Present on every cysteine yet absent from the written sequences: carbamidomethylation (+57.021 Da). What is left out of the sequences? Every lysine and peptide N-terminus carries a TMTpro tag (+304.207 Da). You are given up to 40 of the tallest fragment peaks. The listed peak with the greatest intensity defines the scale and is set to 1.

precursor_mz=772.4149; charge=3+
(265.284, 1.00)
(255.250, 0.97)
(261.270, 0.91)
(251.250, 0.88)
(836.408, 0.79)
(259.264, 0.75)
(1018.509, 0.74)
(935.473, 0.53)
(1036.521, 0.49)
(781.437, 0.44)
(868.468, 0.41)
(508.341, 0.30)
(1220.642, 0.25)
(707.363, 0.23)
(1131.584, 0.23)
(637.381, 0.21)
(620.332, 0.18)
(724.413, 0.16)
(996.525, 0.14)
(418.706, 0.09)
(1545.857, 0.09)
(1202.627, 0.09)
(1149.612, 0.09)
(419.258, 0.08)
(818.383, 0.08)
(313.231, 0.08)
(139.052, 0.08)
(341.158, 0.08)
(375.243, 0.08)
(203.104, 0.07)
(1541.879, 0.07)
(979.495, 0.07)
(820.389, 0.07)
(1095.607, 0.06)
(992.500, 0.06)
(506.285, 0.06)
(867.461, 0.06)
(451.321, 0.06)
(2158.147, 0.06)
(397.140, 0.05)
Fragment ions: b1 419.258, y1 451.321, b2 506.285, y2 508.341, b3 620.332, y3 637.381, b4 707.363, y4 724.413, y5 781.437, b5 836.408, y6 868.468, b6 935.473, y7-NH3 979.495, y7 996.525, b7-H2O 1018.509, b7 1036.521, b8-H2O 1131.584, b8 1149.612, b9-H2O 1202.627, b9 1220.642
Assignment: NSNSEVTLAVQSGSEGK - 0.99
Modified residues: only the fixed ones
Elemental formula: C84[13C]14H165N23[15N]4O36
Backbone bonds with an ion: 16 of 16
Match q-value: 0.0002
Neutral mass: 2314.223 Da
Stretches of unproven order: none

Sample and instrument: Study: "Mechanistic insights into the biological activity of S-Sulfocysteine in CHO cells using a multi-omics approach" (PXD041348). The sample was taken from Cricetulus griseus. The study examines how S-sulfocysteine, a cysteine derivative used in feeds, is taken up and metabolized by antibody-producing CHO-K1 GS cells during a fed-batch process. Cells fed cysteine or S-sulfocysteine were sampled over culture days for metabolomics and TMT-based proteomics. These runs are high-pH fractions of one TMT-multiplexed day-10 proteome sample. Sample conditions: run type: fraction series; strain: CHO-K1 GS; material: cells; extract: tryptic peptides, high pH reversed-phase fraction; fraction: fraction 2. Proteolysis was carried out with trypsin. Run on timsTOF Pro.